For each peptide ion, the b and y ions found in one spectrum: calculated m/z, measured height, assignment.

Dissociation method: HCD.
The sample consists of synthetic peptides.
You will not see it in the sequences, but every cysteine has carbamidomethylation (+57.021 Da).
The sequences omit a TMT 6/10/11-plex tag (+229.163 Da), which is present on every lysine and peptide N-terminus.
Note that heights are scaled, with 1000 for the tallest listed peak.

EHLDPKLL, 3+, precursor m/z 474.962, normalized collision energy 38
132.102[10](y1)  245.186[40](y2)  248.639[270](b2(2+))  305.182[70](b3(2+))  350.252[30](y4(2+))
359.213[360](b1)  362.695[960](b4(2+))  411.221[30](b5(2+))  496.272[1000](b2)  589.850[70](b6(2+))
602.444[110](y3)  609.356[50](b3)  699.497[430](y4)  724.383[250](b4)  814.524[40](y5)

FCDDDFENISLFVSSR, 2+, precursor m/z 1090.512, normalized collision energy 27
175.119[160](y1)  262.151[70](y2)  349.183[210](y3)  377.239[450](b1)  448.251[170](y4)
537.269[150](b2)  595.320[250](y5)  652.296[980](b3)  708.404[110](y6)  767.323[790](b4)
795.436[270](y7)  882.350[1000](b5)  908.520[110](y8)  1022.563[300](y9)  1029.418[100](b6)
1151.605[90](y10)  1158.461[240](b7)  1272.504[100](b8)  1298.674[520](y11)  1385.588[140](b9)
1413.701[290](y12)  1472.620[60](b10)  1528.728[230](y13)  1585.704[40](b11)

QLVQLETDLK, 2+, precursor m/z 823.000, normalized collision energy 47
358.229[1000](b1)  376.276[170](y1)  471.313[450](b2)  489.360[200](y2)  570.381[210](b3)
604.387[30](y3)  698.440[130](b4)  705.434[30](y4)  811.524[20](b5)  834.477[20](y5)
940.567[10](b6)  947.561[10](y6)

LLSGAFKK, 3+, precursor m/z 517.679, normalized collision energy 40
343.254[1000](b1)  367.270[60](y2(2+))  376.276[700](y1)  440.805[110](y3(2+))  456.338[470](b2)
476.323[80](y4(2+))  504.834[280](y5(2+))  543.370[180](b3)  548.350[930](y6(2+))  588.381[80](b7(2+))
600.392[140](b4)  604.892[880](y7(2+))  671.429[180](b5)  733.534[110](y2)  818.497[120](b6)
880.602[90](y3)  951.639[50](y4)  1008.661[110](y5)  1095.693[220](y6)  1208.777[90](y7)